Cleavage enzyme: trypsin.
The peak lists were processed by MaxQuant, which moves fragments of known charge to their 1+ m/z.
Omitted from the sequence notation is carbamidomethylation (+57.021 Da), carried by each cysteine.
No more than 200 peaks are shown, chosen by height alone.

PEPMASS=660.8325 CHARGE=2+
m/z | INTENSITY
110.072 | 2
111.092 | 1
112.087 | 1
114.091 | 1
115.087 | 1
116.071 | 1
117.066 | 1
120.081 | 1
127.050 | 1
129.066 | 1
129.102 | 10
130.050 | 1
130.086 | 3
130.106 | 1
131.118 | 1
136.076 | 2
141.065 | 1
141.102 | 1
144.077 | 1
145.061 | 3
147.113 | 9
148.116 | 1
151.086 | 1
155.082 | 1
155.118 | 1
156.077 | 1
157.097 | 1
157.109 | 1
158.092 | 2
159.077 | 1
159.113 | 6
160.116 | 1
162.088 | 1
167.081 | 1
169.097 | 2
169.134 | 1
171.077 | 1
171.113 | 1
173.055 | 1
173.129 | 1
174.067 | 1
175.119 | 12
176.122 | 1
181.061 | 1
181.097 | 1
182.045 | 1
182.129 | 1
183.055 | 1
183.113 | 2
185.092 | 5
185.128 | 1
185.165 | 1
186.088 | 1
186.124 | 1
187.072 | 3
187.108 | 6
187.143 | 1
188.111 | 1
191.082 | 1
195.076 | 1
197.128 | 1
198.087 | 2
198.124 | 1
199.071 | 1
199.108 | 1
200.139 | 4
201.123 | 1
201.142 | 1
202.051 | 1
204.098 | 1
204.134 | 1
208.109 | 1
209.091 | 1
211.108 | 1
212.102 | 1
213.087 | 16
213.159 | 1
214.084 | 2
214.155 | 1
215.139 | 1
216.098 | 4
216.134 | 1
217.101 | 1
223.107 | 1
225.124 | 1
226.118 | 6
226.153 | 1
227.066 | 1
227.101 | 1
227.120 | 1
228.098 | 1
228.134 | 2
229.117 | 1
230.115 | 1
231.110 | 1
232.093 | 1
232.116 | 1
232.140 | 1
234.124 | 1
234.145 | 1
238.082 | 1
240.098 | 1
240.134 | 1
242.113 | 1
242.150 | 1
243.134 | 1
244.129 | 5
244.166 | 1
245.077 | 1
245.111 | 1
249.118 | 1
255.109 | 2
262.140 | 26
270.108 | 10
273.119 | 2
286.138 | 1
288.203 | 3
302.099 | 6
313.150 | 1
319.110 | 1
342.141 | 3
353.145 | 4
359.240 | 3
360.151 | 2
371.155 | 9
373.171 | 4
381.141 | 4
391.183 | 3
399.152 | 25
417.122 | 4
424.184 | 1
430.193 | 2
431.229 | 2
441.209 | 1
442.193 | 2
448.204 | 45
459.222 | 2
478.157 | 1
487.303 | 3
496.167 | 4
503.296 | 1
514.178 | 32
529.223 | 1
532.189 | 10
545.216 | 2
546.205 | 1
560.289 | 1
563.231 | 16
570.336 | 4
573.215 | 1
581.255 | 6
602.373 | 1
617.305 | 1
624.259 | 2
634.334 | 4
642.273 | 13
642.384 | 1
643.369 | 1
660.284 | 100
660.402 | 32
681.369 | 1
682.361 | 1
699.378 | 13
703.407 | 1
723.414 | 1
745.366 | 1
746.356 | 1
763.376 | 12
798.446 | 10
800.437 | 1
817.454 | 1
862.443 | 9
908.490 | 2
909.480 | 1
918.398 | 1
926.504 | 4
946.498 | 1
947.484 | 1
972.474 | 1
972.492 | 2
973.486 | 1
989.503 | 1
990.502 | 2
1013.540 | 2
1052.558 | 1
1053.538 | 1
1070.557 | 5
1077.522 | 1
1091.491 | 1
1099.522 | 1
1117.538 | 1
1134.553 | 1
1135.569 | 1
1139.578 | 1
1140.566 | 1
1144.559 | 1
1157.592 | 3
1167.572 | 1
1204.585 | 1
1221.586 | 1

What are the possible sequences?
VSGSQVEM(ox)QALR
Match probability: 99%

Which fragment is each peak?
112.087: R-17 immonium, 157.109: y1-18, 158.092: y1-17, 159.113: a2, 160.116: a2 M+1, 169.097: b2-18, 175.119: y1, 176.122: y1 M+1, 187.108: b2, 188.111: b2 M+1, 216.134: a3, 226.118: b3-18, 244.129: b3, 288.203: y2, 313.150: b4-18, 359.240: y3, 441.209: b5-18, 442.193: b5-17, 459.222: b5, 487.303: y4, 570.336: y5-64, 617.305: y5-17, 634.334: y5, 699.378: y6-64, 745.366: y6-18, 746.356: y6-17, 763.376: y6, 798.446: y7-64, 862.443: y7, 926.504: y8-64, 972.492: y8-18, 990.502: y8, 1013.540: y9-64, 1070.557: y10-64, 1117.538: y10-17, 1134.553: y10, 1157.592: y11-64, 1221.586: y11